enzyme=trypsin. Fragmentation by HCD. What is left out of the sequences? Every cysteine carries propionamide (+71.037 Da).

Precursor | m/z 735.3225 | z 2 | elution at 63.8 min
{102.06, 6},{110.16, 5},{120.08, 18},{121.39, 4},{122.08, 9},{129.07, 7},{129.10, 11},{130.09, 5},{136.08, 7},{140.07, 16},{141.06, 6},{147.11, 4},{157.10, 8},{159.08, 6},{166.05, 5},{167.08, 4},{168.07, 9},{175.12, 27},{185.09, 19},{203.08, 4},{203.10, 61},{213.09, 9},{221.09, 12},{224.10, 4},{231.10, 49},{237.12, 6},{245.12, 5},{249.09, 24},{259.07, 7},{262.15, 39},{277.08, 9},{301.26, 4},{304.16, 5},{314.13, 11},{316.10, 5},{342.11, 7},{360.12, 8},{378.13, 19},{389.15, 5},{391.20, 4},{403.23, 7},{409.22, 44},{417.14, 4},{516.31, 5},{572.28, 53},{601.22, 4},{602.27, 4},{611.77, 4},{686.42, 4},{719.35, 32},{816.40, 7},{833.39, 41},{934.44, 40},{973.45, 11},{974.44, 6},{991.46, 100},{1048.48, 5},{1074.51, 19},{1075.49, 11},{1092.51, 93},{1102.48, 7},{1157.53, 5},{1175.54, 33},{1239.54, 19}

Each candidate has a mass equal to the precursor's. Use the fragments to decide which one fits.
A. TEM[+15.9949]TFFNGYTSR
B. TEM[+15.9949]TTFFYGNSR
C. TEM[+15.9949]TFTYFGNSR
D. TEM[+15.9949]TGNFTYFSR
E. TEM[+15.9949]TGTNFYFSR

The answer is E. Matched b and y ions per candidate: 7 for A, 7 for B, 7 for C, 10 for D and 12 for E.

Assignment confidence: near certain
Fragment ions: imm. E 102.06; imm. F 120.08; imm. Y 136.08; int(TG-H2O) 141.06; int(TG) 159.08; y1 175.12; a2 203.10; b2-H2O 213.09; int(M[+15.9949]T-CO) 221.09; b2 231.10; y2-NH3 245.12; int(M[+15.9949]T) 249.09; int(EM[+15.9949]-H2O) 259.07; y2 262.15; int(EM[+15.9949]) 277.08; b3-CH4SO 314.13; b3-H2O 360.12; b3 378.13; y3 409.22; y4 572.28; y5 719.35; y6 833.39; y7 934.44; y8-H2O 973.45; y8-NH3 974.44; y8 991.46; y9-H2O 1074.51; y9-NH3 1075.49; y9 1092.51; y10-CH4SO 1175.54; y10 1239.54